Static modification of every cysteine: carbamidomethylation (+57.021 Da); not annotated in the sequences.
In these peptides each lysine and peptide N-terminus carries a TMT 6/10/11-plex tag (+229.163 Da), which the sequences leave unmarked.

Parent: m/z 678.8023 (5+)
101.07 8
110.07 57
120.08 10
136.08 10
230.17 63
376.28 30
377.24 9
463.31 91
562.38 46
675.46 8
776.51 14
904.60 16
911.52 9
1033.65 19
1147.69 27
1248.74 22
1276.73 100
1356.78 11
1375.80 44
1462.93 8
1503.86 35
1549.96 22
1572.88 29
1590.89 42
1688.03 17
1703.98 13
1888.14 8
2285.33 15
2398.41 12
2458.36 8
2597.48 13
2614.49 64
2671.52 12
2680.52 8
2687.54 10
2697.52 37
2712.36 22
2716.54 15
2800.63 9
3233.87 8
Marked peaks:
  376.28 y1 +K
  463.31 y2 +S
  562.38 y3 +V
  675.46 y4 +L
  776.51 y5 +T
  1462.93 y9
  1549.96 y10 +S
  377.24 b1 +F
  904.60 b4 +VAK
  1033.65 b5 +E
  1147.69 b6 +N
  1276.73 b7 +E
  1375.80 b8 +V
  1503.86 b9 +Q
  1590.89 b10 +S
  1703.98 b11 +L
  2285.33 b14 +HSK
  2398.41 b15 +L
  2614.49 b17 +TD
  1572.88 b10-H2O
  2597.48 b17-NH3
  2697.52 b18-H2O
  1248.74 a7
  101.07 immonium Q
  110.07 immonium H
  120.08 immonium F
  230.17 intact tag
Shortlist: {"FVAKENEVQSLHSKLTDTLVSK": "confident"}
Modifications: only the fixed ones; Calculated mass: 3388.9741 Da; Precursor error: +0.3 ppm; Matched intensity: 85%; Bonds covered: 18 of 21; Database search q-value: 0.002; Protein match: Kinectin (KTN1, Q86UP2); Protein positions: 522-543; Taxon: Homo sapiens; Neutral mass: 3388.975 Da; Order not shown by the fragments: V2-K4, T16-D17

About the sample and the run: The origin of the sample is Homo sapiens. Experimental condition: strain: iPSC line with NKX2-1 GFP and SFTPC tdTomato reporters; material: iPSC-derived alveolar epithelial type 2 cells; genotype: doxycycline-inducible KRAS G12D in AAVS1; extract: whole proteome; tmt mix: doxycycline vs vehicle. Cleavage enzyme: trypsin. Data acquired on Q Exactive HF-X. Where isotope peaks gave a fragment's charge, it was converted to its singly charged m/z.